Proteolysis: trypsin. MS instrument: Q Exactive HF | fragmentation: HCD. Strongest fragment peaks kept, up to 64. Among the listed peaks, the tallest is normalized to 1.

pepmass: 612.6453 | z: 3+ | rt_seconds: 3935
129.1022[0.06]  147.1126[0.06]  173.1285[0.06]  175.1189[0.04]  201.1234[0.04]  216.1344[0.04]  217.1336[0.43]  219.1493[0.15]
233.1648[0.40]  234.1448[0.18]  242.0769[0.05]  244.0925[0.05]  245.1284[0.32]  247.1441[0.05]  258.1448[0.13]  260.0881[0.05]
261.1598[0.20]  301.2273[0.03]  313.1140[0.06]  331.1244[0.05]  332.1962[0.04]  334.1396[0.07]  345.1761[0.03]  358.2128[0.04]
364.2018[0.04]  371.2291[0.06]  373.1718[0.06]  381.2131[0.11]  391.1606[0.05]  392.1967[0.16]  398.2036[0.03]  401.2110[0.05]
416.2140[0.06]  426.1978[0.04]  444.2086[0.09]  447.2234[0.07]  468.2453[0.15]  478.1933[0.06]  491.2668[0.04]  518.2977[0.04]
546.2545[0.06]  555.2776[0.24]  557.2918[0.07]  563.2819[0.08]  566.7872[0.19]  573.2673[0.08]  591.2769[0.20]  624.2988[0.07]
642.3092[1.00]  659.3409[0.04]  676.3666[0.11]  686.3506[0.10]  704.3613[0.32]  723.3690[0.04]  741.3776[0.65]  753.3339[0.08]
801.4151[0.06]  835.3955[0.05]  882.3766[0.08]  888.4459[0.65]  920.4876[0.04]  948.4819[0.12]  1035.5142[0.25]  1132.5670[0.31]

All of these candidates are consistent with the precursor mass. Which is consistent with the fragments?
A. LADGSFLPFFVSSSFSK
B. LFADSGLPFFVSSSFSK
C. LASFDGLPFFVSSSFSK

B - LFADSGLPFFVSSSFSK.

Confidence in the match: confident
Annotation: 129.1022: y1-H2O, 147.1126: y1, 216.1344: y2-H2O, 217.1336: internal PF-CO, 219.1493: internal FV-CO, 233.1648: a2, 234.1448: y2, 242.0769: internal DSG-H2O, 245.1284: internal PF, 247.1441: internal FV, 258.1448: internal SGL, 260.0881: internal DSG, 261.1598: b2, 331.1244: internal ADSG, 332.1962: b3, 334.1396: internal FAD, 358.2128: internal LPF, 373.1718: internal DSGL, 381.2131: y3, 392.1967: internal PFF, 447.2234: b4, 468.2453: y4, 491.2668: internal PFFV, 555.2776: y5, 563.2819: a6, 566.7872: y10 2+, 573.2673: b6-H2O, 591.2769: b6, 624.2988: y6-H2O, 642.3092: y6, 676.3666: a7, 686.3506: b7-H2O, 704.3613: b7, 723.3690: y7-H2O, 741.3776: y7, 801.4151: b8, 888.4459: y8, 920.4876: a9, 948.4819: b9, 1035.5142: y9, 1132.5670: y10